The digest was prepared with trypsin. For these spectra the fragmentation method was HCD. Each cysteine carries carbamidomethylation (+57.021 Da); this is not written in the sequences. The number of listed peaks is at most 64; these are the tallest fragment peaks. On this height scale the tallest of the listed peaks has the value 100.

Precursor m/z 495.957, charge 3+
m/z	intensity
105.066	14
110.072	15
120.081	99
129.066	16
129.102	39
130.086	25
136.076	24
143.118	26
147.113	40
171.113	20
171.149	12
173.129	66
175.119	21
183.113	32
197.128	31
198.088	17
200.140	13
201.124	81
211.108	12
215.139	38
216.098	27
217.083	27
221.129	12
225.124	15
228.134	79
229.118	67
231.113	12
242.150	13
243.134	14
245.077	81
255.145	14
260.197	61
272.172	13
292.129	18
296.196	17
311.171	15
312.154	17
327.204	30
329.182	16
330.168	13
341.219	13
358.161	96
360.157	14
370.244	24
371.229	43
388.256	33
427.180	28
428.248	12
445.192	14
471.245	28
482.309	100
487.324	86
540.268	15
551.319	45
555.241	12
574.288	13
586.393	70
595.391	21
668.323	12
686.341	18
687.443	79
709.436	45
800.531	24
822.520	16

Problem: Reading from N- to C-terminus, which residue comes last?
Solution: K, lysine.

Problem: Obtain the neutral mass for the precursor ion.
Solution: Multiplying (m/z − 1.00728) by 3 gives a neutral mass of 1484.849 Da.

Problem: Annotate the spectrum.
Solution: 129.10: y1-H2O | 130.09: y1-NH3 | 147.11: y1 | 201.12: a2 | 211.11: b2-H2O | 229.12: b2 | 260.20: y2 | 311.17: int(LSQ-H2O) | 327.20: int(VVQ) | 329.18: int(LSQ) | 330.17: a3 | 341.22: int(VQL) | 358.16: b3 | 370.24: y3-H2O | 371.23: y3-NH3 | 388.26: y3 | 428.25: int(TVVQ) | 445.19: int(DELS) | 471.25: b4 | 487.32: y4 | 540.27: b5-H2O | 586.39: y5 | 668.32: b6-H2O | 686.34: b6 | 687.44: y6 | 800.53: y7

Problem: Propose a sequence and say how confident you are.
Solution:
#1 IDELSQLTVVQLK (prob. 0.99)